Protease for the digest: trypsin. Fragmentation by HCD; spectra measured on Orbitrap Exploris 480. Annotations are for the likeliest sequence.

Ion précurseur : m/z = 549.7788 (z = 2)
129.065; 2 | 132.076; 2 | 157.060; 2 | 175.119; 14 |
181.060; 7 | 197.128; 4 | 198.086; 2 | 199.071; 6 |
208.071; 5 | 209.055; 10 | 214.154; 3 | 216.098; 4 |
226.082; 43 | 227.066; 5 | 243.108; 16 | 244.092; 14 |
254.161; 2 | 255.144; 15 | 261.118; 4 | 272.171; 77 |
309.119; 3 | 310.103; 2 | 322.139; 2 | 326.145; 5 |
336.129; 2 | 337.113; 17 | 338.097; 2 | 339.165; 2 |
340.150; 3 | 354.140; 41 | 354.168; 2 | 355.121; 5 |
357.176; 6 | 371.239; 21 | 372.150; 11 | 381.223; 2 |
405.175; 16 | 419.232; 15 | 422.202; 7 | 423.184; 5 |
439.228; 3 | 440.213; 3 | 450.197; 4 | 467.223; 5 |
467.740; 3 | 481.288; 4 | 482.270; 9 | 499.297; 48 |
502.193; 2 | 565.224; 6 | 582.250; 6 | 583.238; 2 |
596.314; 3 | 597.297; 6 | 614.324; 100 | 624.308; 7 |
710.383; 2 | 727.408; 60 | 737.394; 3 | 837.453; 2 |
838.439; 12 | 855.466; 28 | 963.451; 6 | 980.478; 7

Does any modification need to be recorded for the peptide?
No modifications to list.

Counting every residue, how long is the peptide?
Residues: 9.

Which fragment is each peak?
175.12 y1, 197.13 int(VP), 216.10 a2, 226.08 b2-H2O, 227.07 b2-NH3, 243.11 int(NQ), 244.09 b2, 254.16 y2-H2O, 255.14 y2-NH3, 272.17 y2, 354.14 b3-H2O, 355.12 b3-NH3, 357.18 int(QLD), 371.24 y3, 372.15 b3, 419.23 y7-H2O++, 440.21 int(DQVP), 467.22 b4-H2O, 481.29 y4-H2O, 482.27 y4-NH3, 499.30 y4, 582.25 b5-H2O, 583.24 b5-NH3, 596.31 y5-H2O, 597.30 y5-NH3, 614.32 y5, 710.38 y6-NH3, 727.41 y6, 837.45 y7-H2O, 838.44 y7-NH3, 855.47 y7

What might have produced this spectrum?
{"ENQLDQVPR": "almost certain"}

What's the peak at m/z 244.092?
mz=244.092; ion=b2; description=the first 2 residues (EN), charge 1+